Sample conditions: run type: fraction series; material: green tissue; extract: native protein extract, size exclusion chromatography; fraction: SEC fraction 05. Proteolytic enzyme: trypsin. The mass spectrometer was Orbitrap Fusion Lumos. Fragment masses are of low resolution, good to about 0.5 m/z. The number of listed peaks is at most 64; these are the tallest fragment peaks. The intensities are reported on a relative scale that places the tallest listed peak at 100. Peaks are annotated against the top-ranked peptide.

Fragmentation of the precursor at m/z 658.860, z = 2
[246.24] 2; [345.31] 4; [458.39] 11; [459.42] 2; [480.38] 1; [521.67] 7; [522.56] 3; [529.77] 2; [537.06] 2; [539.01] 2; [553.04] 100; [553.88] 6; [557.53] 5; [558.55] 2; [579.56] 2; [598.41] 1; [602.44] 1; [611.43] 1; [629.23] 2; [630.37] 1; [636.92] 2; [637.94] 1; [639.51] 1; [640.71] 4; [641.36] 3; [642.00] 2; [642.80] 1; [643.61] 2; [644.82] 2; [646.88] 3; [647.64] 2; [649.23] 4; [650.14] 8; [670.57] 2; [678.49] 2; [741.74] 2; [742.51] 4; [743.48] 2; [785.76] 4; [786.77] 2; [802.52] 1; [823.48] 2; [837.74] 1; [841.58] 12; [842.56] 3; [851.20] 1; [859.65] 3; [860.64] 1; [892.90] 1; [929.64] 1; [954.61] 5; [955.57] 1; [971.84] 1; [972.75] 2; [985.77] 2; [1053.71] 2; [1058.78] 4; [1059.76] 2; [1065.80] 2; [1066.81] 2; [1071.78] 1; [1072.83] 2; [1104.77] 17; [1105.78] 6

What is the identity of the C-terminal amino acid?
Residue: lysine (K).

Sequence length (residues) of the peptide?
Peptide length = 12 residues.

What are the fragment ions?
y10 2+: 553.04
y6: 678.49
b10-H2O: 1053.71
y10: 1104.77
y10 M+1: 1105.78

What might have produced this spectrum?
LVPDDVVVSM(ox)VK
Est. probability: 0.99

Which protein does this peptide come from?
adenylate kinase (SELMODRAFT_270406, D8QYR9), residues 131 to 142 (not unique: other genes encoding it, 1).